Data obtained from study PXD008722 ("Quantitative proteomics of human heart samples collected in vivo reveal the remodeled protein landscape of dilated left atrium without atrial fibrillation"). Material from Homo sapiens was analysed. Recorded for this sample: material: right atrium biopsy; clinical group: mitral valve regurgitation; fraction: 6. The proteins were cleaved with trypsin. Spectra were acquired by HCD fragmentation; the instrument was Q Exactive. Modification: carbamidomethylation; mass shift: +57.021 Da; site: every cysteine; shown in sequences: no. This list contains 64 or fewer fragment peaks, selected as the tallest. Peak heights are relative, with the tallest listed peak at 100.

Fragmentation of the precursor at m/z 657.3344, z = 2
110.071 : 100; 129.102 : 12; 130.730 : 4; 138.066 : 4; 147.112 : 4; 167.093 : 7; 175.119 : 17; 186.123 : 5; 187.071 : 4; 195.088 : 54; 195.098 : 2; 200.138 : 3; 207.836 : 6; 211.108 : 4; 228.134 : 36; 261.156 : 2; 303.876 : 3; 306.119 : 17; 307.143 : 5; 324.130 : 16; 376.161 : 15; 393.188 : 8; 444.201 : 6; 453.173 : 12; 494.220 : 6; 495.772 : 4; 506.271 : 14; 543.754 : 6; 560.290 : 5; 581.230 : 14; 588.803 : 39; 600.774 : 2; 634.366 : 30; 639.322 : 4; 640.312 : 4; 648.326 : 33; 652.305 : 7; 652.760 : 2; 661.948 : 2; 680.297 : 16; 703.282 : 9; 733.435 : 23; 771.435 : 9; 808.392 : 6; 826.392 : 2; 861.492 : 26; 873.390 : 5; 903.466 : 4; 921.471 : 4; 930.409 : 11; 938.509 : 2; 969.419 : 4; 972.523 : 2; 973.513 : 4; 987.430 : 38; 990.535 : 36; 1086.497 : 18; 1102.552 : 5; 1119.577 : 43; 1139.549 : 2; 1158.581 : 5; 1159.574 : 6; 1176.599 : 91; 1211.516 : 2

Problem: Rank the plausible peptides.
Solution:
  HGEEQVKIW(diox)R [0.90]

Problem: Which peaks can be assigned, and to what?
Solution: H immonium at 110.071; a2 at 167.093; y1 at 175.119; int. GE at 187.071; b2 at 195.088; int. QV-CO at 200.138; int. QV at 228.134; b3-H2O at 306.119; b3 at 324.130; y2-NH3 at 376.161; y2 at 393.188; b4 at 453.173; y7^2 at 495.772; y3 at 506.271; y8^2 at 560.290; b5 at 581.230; y9^2 at 588.803; y4 at 634.366; prec-H2O^2 at 648.326; a6 at 652.305; b6 at 680.297; y5 at 733.435; b7 at 808.392; y6 at 861.492; b8-H2O at 903.466; b8 at 921.471; y7-H2O at 972.523; y7-NH3 at 973.513; y7 at 990.535; y8-NH3 at 1102.552; y8 at 1119.577; b9 at 1139.549; y9-H2O at 1158.581; y9-NH3 at 1159.574; y9 at 1176.599

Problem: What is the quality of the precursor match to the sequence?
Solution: Calculated m/z 657.3335 implies an error of +1.4 ppm.

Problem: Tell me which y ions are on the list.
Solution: y1, y2, y3, y4, y5, y6, y7, y8 and y9.

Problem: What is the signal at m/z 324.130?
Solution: The ion b3 gives the peak at m/z 324.130; it corresponds to the first 3 residues (HGE), charge 1+.

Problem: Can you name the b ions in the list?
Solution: b2, b3, b4, b5, b6, b7, b8 and b9.